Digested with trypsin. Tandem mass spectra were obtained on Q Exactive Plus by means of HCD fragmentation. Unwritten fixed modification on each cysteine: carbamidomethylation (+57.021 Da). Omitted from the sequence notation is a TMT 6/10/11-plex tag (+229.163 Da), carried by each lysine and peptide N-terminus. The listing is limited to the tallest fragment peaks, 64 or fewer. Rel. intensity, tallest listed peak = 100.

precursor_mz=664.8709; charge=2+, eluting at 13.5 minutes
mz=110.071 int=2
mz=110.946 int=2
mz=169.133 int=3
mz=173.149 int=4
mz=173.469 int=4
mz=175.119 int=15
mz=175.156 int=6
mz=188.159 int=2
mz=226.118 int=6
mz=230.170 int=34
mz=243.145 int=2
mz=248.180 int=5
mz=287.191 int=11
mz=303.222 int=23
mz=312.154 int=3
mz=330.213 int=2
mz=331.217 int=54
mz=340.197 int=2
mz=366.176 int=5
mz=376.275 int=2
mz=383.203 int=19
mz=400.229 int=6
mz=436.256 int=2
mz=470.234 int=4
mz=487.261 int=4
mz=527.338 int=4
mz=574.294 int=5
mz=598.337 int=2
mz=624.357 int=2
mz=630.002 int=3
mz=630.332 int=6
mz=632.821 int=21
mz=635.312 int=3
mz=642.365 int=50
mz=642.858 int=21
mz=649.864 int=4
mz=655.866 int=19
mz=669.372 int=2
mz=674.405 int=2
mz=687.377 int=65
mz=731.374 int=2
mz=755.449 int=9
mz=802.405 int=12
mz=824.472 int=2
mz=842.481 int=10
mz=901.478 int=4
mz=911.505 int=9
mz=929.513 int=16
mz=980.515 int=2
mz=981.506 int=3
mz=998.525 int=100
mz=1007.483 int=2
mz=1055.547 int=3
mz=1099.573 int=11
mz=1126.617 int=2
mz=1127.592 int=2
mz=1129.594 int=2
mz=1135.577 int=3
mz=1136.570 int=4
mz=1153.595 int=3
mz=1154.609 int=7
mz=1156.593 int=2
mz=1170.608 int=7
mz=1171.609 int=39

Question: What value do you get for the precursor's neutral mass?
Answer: 1327.727 Da [(m/z − 1.00728) × 2].

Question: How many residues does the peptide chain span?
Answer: Length: 10 residues.

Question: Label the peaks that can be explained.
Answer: 175.119 y1 +R, 400.229 y3 +PQ, 487.261 y4 +S, 574.294 y5 +S, 687.377 y6 +I, 802.405 y7 +D, 901.478 y8 +V, 998.525 y9 +P, 331.217 b1 +T, 527.338 b3 +PV, 642.365 b4 +D, 755.449 b5 +I, 842.481 b6 +S, 929.513 b7 +S, 383.203 y3-NH3, 470.234 y4-NH3, 669.372 y6-H2O, 980.515 y9-H2O, 981.506 y9-NH3, 624.357 b4-H2O, 824.472 b6-H2O, 911.505 b7-H2O, 303.222 a1, 655.866 p-H2O²⁺, 226.118 internal PQ, 312.154 internal PVD, 230.170 tag ion

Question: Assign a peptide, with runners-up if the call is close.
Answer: TPVDISSPQR
Probability correct: 0.99

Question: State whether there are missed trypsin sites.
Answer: It has none.

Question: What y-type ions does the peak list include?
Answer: y1, y3, y4, y5, y6, y7, y8 and y9.

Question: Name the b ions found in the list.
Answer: b1, b3, b4, b5, b6 and b7.